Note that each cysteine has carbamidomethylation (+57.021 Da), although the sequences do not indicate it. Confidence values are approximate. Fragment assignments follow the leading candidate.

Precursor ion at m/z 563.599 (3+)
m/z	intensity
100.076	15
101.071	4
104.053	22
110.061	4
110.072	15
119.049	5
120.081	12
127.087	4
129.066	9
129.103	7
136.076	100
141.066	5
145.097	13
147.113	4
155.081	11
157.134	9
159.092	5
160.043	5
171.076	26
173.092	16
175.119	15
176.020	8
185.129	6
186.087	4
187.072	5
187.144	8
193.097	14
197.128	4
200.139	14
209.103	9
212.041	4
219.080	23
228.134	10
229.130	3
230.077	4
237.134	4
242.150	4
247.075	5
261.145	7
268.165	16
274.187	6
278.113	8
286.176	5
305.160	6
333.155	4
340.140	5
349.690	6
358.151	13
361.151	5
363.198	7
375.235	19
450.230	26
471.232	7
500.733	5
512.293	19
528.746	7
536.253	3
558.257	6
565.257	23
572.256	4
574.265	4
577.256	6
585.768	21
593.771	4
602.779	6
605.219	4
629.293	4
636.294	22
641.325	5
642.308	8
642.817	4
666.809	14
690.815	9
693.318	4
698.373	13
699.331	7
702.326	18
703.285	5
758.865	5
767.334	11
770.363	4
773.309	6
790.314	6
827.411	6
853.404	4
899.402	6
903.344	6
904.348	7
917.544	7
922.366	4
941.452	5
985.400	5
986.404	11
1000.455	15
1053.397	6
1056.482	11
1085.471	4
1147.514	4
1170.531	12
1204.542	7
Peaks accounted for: 175.119 -> y1 +R; 274.187 -> y2 +V; 375.235 -> y3 +T; 512.293 -> y4 +H; 698.373 -> y5 +W; 349.690 -> y5 2+; 827.411 -> y6 +E; 941.452 -> y7 +N; 471.232 -> y7 2+; 1056.482 -> y8 +D; 528.746 -> y8 2+; 1170.531 -> y9 +N; 585.768 -> y9 2+; 642.308 -> y10 2+ +L; 699.331 -> y11 2+ +N; 129.066 -> b2 +AG; 577.256 -> y9-NH3 2+; 690.815 -> y11-NH3 2+; 101.071 -> a2; 110.072 -> immonium H; 136.076 -> immonium Y; 159.092 -> immonium W
Likeliest peptide: AGYNLNDNEWHTVR
Conf.: high, 99%
Runners-up: none close
Modified residues: none | Calculated mass: 1687.7703 Da | Share of listed intensity explained: 33% | Bonds covered: 12 of 13 | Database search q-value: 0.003 | Peptide ends: one end was not made by the enzyme

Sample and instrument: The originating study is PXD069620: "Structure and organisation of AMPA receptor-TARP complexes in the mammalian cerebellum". Sample species: Sus scrofa domesticus. The sample: material: cerebellar synaptosome AMPA receptor complexes; treatment: GluA4 nanobody (Nb74) pull-down. The proteins underwent trypsin digestion. Setup: Q Exactive Plus, HCD.